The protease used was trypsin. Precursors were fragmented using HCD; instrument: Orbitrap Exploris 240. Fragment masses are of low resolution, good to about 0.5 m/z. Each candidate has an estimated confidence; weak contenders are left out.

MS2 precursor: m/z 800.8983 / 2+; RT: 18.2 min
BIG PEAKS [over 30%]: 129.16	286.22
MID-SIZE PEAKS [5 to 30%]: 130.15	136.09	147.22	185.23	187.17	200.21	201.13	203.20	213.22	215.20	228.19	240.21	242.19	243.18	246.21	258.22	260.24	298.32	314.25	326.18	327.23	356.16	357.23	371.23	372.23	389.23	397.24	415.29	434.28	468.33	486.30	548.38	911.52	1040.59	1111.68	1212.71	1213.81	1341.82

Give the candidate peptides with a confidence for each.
{"MKETAESYLNTSVK": "almost certain, 99%"}

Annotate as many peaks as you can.
129.16,y1-H2O+
136.09,imm Y
147.22,y1+
228.19,y2-H2O+
242.19,b2-H2O+
243.18,b2-NH3+
246.21,y2+
260.24,b2+
371.23,b3-H2O+
389.23,b3+
434.28,y4+
548.38,y5+
911.52,y8+
1040.59,y9+
1111.68,y10+
1212.71,y11+
1213.81,y11+ iso1
1341.82,y12+

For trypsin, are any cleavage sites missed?
Yes, 1: after K2.

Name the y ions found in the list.
y1, y2, y4, y5, y8, y9, y10, y11 and y12.

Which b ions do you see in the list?
b2 and b3.

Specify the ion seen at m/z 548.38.
For m/z 548.38, the assignment is y5+: the last 5 residues (NTSVK), charge 1+.